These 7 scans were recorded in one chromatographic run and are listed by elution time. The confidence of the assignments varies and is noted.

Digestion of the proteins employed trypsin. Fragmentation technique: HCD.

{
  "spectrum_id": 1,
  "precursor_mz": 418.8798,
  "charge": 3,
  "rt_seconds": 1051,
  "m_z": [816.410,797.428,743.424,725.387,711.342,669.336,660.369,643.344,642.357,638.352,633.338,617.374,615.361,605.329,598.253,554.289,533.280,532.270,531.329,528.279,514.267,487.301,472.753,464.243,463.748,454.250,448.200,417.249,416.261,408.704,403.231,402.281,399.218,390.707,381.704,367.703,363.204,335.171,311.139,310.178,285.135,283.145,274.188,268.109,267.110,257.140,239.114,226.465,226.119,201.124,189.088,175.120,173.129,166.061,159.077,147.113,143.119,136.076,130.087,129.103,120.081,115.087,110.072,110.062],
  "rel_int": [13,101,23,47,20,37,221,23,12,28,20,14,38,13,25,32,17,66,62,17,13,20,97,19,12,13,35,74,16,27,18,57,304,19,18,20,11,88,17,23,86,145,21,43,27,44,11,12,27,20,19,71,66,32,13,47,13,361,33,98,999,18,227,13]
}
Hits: no reliable match

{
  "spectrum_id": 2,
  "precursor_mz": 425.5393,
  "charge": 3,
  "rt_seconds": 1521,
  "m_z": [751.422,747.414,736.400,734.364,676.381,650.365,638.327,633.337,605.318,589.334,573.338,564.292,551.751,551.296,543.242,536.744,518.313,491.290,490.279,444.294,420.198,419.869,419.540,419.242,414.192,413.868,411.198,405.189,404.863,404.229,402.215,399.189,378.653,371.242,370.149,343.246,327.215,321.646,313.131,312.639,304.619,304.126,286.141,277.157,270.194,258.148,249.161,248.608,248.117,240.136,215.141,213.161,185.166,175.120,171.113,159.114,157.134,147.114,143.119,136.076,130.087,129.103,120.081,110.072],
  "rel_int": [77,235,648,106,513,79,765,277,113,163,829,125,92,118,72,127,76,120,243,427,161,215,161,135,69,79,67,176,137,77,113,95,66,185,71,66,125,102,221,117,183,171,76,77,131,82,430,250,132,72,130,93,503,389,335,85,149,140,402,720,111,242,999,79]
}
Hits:
1. RLTFDEIQSK with a calcium ion in place of two protons (+37.947 Da); the site is not settled: 0.30
2. something unlisted: 0.70
What each peak is: 120.081 -> immonium F; 129.103 -> y1-H2O; 130.087 -> y1-NH3; 147.114 -> y1; 270.194 -> b2; 312.639 -> y5-H2O^2; 313.131 -> y5-NH3^2; 321.646 -> y5^2; 343.246 -> a3; 370.149 -> y6-H2O^2; 371.242 -> b3; 419.540 -> precursor-H2O^3; 419.869 -> precursor-NH3^3; 518.313 -> b4; 633.337 -> b5

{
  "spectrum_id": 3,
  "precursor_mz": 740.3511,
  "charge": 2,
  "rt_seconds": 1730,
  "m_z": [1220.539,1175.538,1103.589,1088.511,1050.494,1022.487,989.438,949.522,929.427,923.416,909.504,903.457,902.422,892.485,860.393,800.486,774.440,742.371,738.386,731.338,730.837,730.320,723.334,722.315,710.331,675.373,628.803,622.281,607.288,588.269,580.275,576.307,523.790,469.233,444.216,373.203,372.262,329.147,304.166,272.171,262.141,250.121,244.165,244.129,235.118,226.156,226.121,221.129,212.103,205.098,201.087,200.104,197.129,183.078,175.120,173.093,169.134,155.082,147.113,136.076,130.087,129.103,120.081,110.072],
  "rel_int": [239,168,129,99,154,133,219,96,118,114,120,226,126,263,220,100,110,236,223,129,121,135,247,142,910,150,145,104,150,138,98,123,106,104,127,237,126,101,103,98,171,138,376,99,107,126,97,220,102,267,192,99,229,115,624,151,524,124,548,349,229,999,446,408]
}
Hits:
1. FGVSVEHTSSWDK picked at isotope +1: 0.99
What each peak is: 110.072 -> immonium H; 120.081 -> immonium F; 129.103 -> y1-H2O; 130.087 -> y1-NH3; 147.113 -> y1; 205.098 -> b2; 244.129 -> y2-H2O; 262.141 -> y2; 304.166 -> b3; 588.269 -> y10^2; 622.281 -> y5; 628.803 -> y11-H2O^2; 723.334 -> y6; 731.338 -> precursor-NH3^2; 860.393 -> y7; 989.438 -> y8; 1088.511 -> y9; 1175.538 -> y10

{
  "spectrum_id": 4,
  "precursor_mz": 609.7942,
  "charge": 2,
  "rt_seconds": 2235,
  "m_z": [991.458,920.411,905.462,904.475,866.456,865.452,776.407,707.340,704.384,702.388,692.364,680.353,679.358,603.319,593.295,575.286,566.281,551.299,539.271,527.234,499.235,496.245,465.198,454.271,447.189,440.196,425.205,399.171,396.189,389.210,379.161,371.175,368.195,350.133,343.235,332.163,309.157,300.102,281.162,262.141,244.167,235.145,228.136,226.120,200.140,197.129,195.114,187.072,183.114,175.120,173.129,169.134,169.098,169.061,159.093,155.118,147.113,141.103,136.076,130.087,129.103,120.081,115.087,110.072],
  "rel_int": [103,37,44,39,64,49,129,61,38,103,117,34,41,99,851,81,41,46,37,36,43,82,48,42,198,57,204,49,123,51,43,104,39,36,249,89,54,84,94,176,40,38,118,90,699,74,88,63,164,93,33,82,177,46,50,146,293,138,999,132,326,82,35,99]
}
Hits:
1. NIAN[Ammonia-loss]MVPAYDK: 0.75
2. something unlisted: 0.25
What each peak is: 129.103 -> y1-H2O; 130.087 -> y1-NH3; 136.076 -> immonium Y; 141.103 -> internal PA-CO; 147.113 -> y1; 169.061 -> internal AN[Ammonia-loss]; 169.098 -> internal PA; 169.134 -> internal VP-CO; 197.129 -> internal VP; 200.140 -> a2; 228.136 -> b2; 262.141 -> y2; 281.162 -> b3-H2O; 300.102 -> internal AN[Ammonia-loss]M; 332.163 -> internal PAY; 350.133 -> internal AYD; 368.195 -> a4; 379.161 -> b4-NH3; 396.189 -> b4; 399.171 -> internal AN[Ammonia-loss]MV; 425.205 -> y3; 447.189 -> internal PAYD; 496.245 -> y4; 499.235 -> a5; 527.234 -> b5; 575.286 -> y5-H2O; 593.295 -> y5; 692.364 -> y6; 991.458 -> y9

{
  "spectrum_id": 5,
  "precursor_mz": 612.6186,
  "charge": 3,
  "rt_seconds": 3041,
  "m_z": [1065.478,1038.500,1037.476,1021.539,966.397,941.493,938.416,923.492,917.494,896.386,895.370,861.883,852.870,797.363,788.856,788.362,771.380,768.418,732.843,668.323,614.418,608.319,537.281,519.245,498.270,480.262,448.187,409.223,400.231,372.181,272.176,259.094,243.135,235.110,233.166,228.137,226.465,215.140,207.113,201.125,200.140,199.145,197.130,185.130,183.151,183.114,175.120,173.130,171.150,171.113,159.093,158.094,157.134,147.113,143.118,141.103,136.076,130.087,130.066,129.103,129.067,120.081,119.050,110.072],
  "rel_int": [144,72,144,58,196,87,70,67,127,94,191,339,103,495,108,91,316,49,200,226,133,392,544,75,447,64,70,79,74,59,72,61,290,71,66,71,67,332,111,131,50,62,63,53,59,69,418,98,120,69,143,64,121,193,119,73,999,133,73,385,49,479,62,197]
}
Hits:
1. IEEELGSDAVYAGASFR and a sodium ion in place of a proton (+21.982 Da), position not fixed by the fragments: 0.90
What each peak is: 120.081 -> immonium F; 129.067 -> internal AG; 136.076 -> immonium Y; 143.118 -> internal LG-CO; 158.094 -> y1-NH3; 171.113 -> internal LG; 175.120 -> y1; 207.113 -> internal YA-CO; 215.140 -> a2; 235.110 -> internal YA; 243.135 -> b2; 259.094 -> internal EE; 372.181 -> b3; 409.223 -> y3; 480.262 -> y4; 537.281 -> y5; 608.319 -> y6; 668.323 -> y13^2; 732.843 -> y14^2; 771.380 -> y7; 788.362 -> y15-H2O^2; 788.856 -> y15-NH3^2; 797.363 -> y15^2; 852.870 -> y16-H2O^2; 861.883 -> y16^2; 895.370 -> b8; 938.416 -> a9; 941.493 -> y9; 966.397 -> b9; 1037.476 -> a10; 1065.478 -> b10

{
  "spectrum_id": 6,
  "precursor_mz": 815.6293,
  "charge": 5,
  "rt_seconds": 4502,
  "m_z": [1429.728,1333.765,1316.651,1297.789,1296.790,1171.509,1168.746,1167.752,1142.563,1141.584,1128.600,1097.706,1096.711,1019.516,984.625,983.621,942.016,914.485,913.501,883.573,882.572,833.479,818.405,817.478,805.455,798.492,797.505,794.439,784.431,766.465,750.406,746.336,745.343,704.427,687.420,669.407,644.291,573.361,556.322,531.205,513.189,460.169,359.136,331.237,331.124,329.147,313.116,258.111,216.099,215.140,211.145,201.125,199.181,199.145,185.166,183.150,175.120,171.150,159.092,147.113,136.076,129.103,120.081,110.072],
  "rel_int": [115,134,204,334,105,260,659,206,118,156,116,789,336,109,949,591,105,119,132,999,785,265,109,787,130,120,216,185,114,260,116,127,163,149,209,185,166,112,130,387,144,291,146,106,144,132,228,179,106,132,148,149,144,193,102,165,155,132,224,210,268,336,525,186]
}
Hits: no peptide assigned

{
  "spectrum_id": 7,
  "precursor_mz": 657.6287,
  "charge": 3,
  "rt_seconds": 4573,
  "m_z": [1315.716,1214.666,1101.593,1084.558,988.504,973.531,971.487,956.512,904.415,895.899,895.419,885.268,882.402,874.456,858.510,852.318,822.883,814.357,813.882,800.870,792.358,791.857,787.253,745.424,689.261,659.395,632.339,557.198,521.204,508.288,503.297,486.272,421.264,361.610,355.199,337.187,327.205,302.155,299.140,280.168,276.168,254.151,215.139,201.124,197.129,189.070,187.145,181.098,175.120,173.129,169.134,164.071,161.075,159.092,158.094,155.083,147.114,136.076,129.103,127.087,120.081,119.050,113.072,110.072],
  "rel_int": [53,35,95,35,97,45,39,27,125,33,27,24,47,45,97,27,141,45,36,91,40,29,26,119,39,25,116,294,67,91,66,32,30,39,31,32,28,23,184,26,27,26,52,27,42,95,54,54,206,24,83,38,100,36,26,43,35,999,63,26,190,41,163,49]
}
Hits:
1. YYGGNEYIDIIENLTR and a calcium ion in place of two protons (+37.947 Da), position not fixed by the fragments: 0.90
What each peak is: 136.076 -> immonium Y; 158.094 -> y1-NH3; 175.120 -> y1; 187.145 -> internal LT-CO; 197.129 -> internal LT-H2O; 215.139 -> internal LT; 276.168 -> y2; 299.140 -> a2; 486.272 -> y4-NH3; 503.297 -> y4; 632.339 -> y5; 745.424 -> y6; 813.882 -> y14-H2O^2; 822.883 -> y14^2; 858.510 -> y7; 895.419 -> y15-H2O^2; 895.899 -> y15-NH3^2; 904.415 -> y15^2; 956.512 -> y8-NH3; 973.531 -> y8